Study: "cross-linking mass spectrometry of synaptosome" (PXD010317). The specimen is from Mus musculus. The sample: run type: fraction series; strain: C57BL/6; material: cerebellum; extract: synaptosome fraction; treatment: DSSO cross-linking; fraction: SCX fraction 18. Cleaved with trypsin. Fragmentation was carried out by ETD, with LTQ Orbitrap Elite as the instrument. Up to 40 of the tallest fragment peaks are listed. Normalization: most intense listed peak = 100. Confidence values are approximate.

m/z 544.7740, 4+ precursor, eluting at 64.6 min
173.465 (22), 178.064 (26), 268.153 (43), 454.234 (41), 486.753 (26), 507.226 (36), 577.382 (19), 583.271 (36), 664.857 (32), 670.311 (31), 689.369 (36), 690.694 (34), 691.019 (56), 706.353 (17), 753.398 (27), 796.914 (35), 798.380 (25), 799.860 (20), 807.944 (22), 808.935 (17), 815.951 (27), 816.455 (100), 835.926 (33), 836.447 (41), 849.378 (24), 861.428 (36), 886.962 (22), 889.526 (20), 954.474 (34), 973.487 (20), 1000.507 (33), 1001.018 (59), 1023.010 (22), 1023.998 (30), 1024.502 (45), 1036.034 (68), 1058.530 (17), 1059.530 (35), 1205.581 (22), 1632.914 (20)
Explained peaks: {"486.753": "z9++", "664.857": "z12++", "835.926": "z15++", "1000.507": "z18++", "178.064": "c1", "507.226": "c4", "849.378": "c7", "1205.581": "c10", "1023.998": "c18++", "1001.018": "z18++ isotope", "1024.502": "c18++ isotope"}
Assignment: C[+57.0215]EVTEVNKLDGEASINNRK
Assignment confidence: 0.90
Other possibilities: n/a
Modified residues: carbamidomethylation on C1; Chemical formula: C88H150N28O34S; Calculated monoisotopic mass: 2175.0590 Da; Mass error: +3.6 ppm; Intensity explained: 28%; Bond coverage: 5 of 18; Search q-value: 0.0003; From protein: Activator of 90 kDa heat shock protein ATPase homolog 1 (Ahsa1, Q8BK64); Species: Mus musculus; Measured neutral mass: 2175.067 Da